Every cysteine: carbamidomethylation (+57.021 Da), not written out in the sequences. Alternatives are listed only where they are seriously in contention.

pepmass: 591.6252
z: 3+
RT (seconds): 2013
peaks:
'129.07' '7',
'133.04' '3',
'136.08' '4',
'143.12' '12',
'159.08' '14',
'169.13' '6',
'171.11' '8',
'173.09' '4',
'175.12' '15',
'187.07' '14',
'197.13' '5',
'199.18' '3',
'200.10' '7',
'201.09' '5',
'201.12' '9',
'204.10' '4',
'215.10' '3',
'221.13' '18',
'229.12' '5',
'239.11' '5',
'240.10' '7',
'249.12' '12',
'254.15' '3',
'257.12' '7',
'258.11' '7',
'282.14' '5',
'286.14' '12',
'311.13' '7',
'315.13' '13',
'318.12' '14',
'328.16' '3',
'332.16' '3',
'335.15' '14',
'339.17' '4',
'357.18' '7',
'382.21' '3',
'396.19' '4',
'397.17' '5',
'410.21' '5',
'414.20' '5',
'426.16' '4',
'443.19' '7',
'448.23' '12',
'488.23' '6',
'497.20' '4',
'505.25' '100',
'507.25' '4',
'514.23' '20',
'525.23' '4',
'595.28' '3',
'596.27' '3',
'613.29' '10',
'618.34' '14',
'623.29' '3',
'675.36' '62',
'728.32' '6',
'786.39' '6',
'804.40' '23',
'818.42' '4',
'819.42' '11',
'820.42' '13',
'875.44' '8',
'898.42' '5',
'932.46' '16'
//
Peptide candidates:
1) DAQQAVDLGAEGIGLCR (0.99)
PTMs: only the fixed ones | Precursor error: +0.8 ppm | Intensity explained: 81% | Cleavages seen: 15 of 16 | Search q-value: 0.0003 | Neutral mass: 1771.854 Da | Residues whose order the peaks leave open: D1-A2
Marked peaks: 129.07 is int. GA, 133.04 is C(cam) immonium, 143.12 is int. AV-CO, 159.08 is a2, 171.11 is int. AV, 173.09 is int. AE-CO, 175.12 is y1, 187.07 is b2, 200.10 is int. AQ, 201.09 is int. AE, 201.12 is int. DL-CO, 215.10 is int. VD, 229.12 is int. DL, 240.10 is int. GAE-H2O, 257.12 is int. QQ, 258.11 is int. GAE, 286.14 is int. AVD, 315.13 is b3, 318.12 is y2-NH3, 328.16 is int. AQQ, 335.15 is y2, 357.18 is int. DLGA, 414.20 is int. QAVD, 426.16 is b4-NH3, 443.19 is b4, 448.23 is y3, 488.23 is y4-NH3, 497.20 is b5-NH3, 505.25 is y4, 514.23 is b5, 595.28 is b6-H2O, 596.27 is b6-NH3, 613.29 is b6, 618.34 is y5, 675.36 is y6, 728.32 is b7, 786.39 is y7-H2O, 804.40 is y7, 820.42 is y16-H2O++, 875.44 is y8, 898.42 is b9, 932.46 is y9

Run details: The protein sample was treated with trypsin for digestion. MS2 spectra: HCD, acquired on Q Exactive.